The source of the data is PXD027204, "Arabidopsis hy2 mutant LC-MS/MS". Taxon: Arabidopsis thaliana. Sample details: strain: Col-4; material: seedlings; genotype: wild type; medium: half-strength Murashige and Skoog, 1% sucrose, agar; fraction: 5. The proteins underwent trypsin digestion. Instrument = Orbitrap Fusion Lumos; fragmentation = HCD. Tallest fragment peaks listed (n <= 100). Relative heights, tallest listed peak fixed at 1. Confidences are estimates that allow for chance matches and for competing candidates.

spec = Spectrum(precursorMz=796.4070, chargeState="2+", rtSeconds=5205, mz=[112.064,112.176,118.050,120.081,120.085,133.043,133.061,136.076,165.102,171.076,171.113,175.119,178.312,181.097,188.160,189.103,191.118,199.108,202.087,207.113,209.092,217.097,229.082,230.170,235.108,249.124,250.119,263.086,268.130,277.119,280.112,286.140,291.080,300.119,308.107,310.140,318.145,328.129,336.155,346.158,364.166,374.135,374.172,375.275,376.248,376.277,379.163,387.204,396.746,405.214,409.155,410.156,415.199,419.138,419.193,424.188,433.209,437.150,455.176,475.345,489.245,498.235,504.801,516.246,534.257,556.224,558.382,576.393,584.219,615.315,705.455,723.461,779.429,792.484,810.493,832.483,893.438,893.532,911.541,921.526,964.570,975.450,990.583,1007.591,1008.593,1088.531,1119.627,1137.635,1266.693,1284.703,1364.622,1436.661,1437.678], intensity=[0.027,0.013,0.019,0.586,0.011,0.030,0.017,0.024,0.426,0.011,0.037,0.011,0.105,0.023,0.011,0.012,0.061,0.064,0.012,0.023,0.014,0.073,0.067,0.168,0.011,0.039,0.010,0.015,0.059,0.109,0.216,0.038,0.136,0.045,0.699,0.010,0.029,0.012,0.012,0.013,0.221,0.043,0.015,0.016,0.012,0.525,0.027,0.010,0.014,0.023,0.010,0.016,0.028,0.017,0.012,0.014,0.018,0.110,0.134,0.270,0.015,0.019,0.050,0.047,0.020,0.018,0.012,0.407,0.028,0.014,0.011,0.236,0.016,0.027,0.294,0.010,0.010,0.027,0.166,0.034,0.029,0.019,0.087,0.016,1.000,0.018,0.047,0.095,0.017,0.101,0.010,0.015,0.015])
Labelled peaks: 120.081 imm. F, 133.043 imm. C(cam), 171.113 internal-PT-28, 181.097 internal-PT-18, 199.108 internal-PT, 207.113 internal-SF-28, 217.097 internal-SF-18, 230.170 intact tag, 235.108 internal-SF, 249.124 internal-FT, 268.130 internal-PTS-18, 277.119 internal-FE, 280.112 a2, 286.140 internal-PTS, 308.107 b2, 318.145 internal-TSF-18, 336.155 internal-TSF, 374.172 internal-FEP, 376.277 y1, 396.746 y5-18(2+), 419.138 internal-C[Carbamidomethyl]FE-18, 433.209 internal-PTSF, 437.150 internal-C[Carbamidomethyl]FE, 455.176 b3, 475.345 y2, 504.801 y7(2+), 534.257 internal-PTSFT, 556.224 a4, 558.382 y3-18, 576.393 y3, 584.219 b4, 705.455 y4-18, 723.461 y4, 792.484 y5-18, 810.493 y5, 893.532 y6-18, 911.541 y6, 990.583 y7-18, 1008.593 y7, 1119.627 y8-18, 1137.635 y8, 1266.693 y9-18, 1284.703 y9
Potential peptides:
  FC[Carbamidomethyl]FEPTSFTVK[TMT6plex]: near certain, 99%
Modified residues: carbamidomethylation on C2 and a TMT 6/10/11-plex tag on K11 | Molecular formula: C72[13C]4H111N14[15N]O20S | Calculated monoisotopic mass: 1590.7955 Da | Bond coverage: 9 of 10 | Neutral mass: 1590.799 Da